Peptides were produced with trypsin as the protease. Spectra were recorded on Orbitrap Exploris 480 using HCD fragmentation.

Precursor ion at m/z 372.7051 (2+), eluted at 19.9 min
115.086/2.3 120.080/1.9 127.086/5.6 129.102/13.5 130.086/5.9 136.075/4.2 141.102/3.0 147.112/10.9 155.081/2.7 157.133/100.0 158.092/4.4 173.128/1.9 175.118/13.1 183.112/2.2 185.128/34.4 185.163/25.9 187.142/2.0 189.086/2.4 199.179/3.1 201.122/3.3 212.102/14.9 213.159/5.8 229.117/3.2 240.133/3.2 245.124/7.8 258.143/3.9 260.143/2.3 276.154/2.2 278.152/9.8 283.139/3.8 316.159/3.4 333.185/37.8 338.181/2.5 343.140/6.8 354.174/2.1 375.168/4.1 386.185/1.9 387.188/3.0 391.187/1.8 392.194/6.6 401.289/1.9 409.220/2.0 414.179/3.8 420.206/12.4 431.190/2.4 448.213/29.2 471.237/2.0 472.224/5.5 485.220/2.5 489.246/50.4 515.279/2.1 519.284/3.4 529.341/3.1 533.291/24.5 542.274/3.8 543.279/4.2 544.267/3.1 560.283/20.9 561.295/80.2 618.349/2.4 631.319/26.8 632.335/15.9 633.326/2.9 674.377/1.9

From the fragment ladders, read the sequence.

Converting the precursor at m/z 372.7051 (2+) to neutral mass gives 743.396 Da.

y-ion series, C-terminus onward, starting at 19.018 (water plus a proton):
y1 147.112: +128.094 = K
y2 278.152: +131.040 = M
y3 392.194: +114.042 = N
y4 489.246: +97.052 = P
y5 560.283: +71.037 = A
y6 631.319: +71.036 = A
Going from the last y ion to the whole peptide (MH+): 113.08 = L/I

The spectrum is assigned to IAAPNMK, calculated mass 743.400 Da. The ladders do not distinguish L from I.

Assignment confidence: 99%
Ions assigned: 157.13: a2+; 489.25: y4+; 185.13: b2+; 631.32: y6+; 560.28: y5+; 212.10: PN internal; 129.10: y1-H2O+; 147.11: y1+; 278.15: y2+; 245.12: y4++; 343.14: PNM internal; 392.19: y3+; 130.09: y1-NH3+; 472.22: y4-NH3+; 375.17: y3-NH3+; 283.14: APN internal; 414.18: APNM internal; 240.13: AAP internal; 260.14: y2-H2O+; 354.17: AAPN internal; 471.24: y4-H2O+